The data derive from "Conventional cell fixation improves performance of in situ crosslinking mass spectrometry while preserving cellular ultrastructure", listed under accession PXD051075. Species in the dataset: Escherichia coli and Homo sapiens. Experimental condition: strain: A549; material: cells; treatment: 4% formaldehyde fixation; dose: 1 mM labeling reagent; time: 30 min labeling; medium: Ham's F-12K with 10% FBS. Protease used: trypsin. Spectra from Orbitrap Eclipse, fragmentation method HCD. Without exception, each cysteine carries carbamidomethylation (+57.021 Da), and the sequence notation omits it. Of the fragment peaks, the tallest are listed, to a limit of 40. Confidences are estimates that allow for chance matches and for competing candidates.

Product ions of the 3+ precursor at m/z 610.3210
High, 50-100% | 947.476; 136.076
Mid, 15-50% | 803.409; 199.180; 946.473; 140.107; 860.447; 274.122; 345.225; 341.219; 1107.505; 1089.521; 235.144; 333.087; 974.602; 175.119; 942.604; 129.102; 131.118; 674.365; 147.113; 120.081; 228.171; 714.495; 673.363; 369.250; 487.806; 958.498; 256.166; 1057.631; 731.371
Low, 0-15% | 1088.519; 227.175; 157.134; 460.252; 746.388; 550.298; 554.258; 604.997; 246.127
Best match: K[Propionyl]AIVICPTDEDLKDR
ID confidence: 40%
Alternatives: n/a
Fragment ions: 157.134: a1, 175.119: y1, 228.171: a2, 256.166: b2, 369.250: b3, 1088.519: y9